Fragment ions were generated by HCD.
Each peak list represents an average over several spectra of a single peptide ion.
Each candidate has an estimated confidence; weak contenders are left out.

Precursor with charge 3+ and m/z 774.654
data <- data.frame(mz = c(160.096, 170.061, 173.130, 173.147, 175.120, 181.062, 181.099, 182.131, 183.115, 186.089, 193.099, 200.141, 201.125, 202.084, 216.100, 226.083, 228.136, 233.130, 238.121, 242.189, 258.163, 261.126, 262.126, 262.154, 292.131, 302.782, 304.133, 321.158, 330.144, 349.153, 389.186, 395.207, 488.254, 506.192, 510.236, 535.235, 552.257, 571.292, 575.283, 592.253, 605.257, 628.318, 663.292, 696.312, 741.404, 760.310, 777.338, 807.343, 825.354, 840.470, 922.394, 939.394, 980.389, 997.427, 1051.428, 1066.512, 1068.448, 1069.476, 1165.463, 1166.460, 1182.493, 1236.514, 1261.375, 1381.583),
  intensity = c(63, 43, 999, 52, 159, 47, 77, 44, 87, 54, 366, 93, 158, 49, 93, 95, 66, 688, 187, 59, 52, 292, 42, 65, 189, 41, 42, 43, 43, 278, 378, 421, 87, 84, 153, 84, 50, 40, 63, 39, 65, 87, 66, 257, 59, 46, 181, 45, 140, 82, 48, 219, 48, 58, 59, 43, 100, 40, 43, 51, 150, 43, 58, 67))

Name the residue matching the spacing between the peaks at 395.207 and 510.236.
The residue mass of aspartate (D) is 115.027, which matches the gap of 115.029.

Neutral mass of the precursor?
2320.940 Da, calculated as (m/z − 1.00728) × 3.

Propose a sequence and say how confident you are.
#1 YQW(cm)QNYGAANENEWDGYR [almost certain]

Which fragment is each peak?
175.120 (y1); 292.131 (b2); 321.158 (y2-NH3); 395.207 (y3); 510.236 (y4); 696.312 (y5); 760.310 (b5-H2O); 807.343 (y6-H2O); 825.354 (y6); 922.394 (y7-NH3); 939.394 (y7); 980.389 (b7-H2O); 1051.428 (b8-H2O); 1068.448 (y8); 1165.463 (y9-NH3); 1166.460 (y9-NH3 isotope); 1182.493 (y9); 1236.514 (b10-H2O); 1381.583 (y12)